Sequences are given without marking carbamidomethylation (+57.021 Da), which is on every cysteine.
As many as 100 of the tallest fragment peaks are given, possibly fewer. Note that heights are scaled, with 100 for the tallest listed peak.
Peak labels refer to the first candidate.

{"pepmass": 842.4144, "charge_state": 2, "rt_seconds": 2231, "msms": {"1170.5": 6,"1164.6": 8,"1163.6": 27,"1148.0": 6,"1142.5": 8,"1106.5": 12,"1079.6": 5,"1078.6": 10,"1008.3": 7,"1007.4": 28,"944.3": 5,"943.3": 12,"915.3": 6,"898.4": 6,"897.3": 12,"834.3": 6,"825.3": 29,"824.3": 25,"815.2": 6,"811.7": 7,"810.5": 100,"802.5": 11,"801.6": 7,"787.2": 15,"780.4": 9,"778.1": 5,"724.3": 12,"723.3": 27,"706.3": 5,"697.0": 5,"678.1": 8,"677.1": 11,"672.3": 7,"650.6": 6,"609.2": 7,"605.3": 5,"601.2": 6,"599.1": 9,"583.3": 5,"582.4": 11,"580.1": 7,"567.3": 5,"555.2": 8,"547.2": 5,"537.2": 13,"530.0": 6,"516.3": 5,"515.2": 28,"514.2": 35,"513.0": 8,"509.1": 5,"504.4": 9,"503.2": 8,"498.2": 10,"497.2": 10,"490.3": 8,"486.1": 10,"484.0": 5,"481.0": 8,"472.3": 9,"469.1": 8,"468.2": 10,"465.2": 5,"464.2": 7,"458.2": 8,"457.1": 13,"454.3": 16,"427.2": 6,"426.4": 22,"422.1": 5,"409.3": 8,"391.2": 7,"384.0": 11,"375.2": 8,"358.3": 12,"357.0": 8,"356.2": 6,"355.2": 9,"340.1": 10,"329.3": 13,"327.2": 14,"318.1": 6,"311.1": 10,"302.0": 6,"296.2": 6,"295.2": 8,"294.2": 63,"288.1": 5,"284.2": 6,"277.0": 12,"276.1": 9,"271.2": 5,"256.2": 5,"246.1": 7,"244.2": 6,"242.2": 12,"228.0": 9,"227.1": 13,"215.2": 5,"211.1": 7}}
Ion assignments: y2 at 294.2 | y3 at 457.1 | y4 at 514.2 | y5 at 677.1 | y7 at 897.3 | b2 at 256.2 | b3 at 355.2 | b4 at 454.3 | b5 at 601.2 | b6 at 672.3 | b7 at 787.2 | b9 at 1007.4 | b9 2+ at 504.4 | b10 at 1170.5 | y2-H2O at 276.1 | y2-NH3 at 277.0 | y4-NH3 at 497.2 | a3 at 327.2 | y7 M+1 at 898.4 | b9 M+1 at 1008.3
Likeliest peptide: RVVVM[Oxidation]ADGYYGYFK
Confidence: 99%
PTMs: oxidation on M5
Molecular formula: C79H114N18O21S
Monoisotopic mass: 1682.8127 Da
Precursor error: +0.9 ppm
Backbone bonds with an ion: 10 of 13
From protein: Iron(3+)-hydroxamate-binding protein FhuD (fhuD, P37580)
Protein positions: 60-73
Measured neutral mass: 1682.814 Da

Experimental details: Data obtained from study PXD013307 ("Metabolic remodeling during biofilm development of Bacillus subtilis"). The sample was prepared from Bacillus subtilis subsp. subtilis NCIB 3610 = ATCC 6051 = DSM 10. Sample conditions: strain: NCIB 3610; material: pellicle biofilm cells; time: 32 h. The proteins had been digested by trypsin. Ions fragmented via HCD. MS2 resolution: low (0.5 m/z tolerance).